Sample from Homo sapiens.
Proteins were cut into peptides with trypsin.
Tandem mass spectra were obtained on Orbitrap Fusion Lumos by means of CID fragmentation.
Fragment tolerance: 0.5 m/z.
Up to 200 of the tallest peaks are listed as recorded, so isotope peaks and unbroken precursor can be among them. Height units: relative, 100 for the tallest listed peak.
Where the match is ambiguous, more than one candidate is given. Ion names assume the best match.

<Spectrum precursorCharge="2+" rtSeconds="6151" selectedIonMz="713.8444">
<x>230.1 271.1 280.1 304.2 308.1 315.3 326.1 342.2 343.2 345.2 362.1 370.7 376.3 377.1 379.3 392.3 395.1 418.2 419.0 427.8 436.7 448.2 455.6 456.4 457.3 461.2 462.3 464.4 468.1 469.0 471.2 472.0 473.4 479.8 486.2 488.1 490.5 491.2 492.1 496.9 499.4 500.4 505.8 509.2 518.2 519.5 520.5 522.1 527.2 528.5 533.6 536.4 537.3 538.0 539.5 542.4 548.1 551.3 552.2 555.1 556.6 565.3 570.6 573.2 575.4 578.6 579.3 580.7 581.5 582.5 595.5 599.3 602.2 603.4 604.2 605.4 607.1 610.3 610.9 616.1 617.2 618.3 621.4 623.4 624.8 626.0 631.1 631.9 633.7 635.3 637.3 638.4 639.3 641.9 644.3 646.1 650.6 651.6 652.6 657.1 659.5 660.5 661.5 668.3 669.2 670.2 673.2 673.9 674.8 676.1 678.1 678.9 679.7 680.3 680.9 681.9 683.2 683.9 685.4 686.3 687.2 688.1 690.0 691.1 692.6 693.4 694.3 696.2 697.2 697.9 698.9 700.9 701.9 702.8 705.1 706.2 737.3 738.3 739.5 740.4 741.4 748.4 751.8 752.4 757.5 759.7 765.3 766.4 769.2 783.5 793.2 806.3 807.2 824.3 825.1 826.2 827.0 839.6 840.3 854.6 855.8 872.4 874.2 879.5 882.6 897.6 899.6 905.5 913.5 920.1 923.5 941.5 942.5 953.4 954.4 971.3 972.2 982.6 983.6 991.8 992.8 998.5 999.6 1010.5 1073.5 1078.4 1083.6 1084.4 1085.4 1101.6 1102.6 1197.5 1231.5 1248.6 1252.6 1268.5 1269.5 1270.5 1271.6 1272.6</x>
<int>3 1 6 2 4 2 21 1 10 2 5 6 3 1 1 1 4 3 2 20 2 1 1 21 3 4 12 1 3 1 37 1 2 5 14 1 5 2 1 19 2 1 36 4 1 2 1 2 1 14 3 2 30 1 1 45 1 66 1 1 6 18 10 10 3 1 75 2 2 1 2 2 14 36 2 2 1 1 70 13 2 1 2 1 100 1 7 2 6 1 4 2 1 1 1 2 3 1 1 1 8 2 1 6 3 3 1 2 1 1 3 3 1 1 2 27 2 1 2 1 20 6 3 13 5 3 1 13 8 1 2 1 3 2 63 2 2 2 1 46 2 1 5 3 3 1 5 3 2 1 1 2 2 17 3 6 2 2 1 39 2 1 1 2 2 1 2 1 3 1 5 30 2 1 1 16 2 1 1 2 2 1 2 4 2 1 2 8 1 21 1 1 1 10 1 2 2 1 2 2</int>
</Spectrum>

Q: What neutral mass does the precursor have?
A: Neutral mass = 2 × (m/z − 1.00728) = 1425.674 Da.

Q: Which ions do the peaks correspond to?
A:
y2 +FC[+57.0215]: 326.1
y3 +C[+57.0215]: 486.2
y4 +S: 573.2
y5 +N: 687.2
y6 +H: 824.3
y7 +F: 971.3
y8 +I: 1084.4
b1 +[+229.1629]-L: 343.2
b2 +I: 456.4
b3 +F: 603.4
b4 +H: 740.4
b5 +N: 854.6
b5 2+: 427.8
b6 +S: 941.5
b6 2+: 471.2
b7 +C[+57.0215]: 1101.6
b7 2+: 551.3
b8 +F: 1248.6
b8 2+: 624.8
y2-H2O: 308.1
y3-H2O: 468.1
y6-NH3: 807.2
b6-H2O: 923.5
a1: 315.3
a3: 575.4
p-H2O 2+: 705.1
b2 isotope: 457.3
y3-H2O isotope: 469.0
b3 isotope: 604.2
y5 isotope: 688.1
b4 isotope: 741.4
y6 isotope: 825.1
b6 isotope: 942.5
y7 isotope: 972.2
y8 isotope: 1085.4
b7 isotope: 1102.6

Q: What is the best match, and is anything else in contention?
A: [+229.1629]-LIFHNSC[+57.0215]FC[+57.0215] (99%)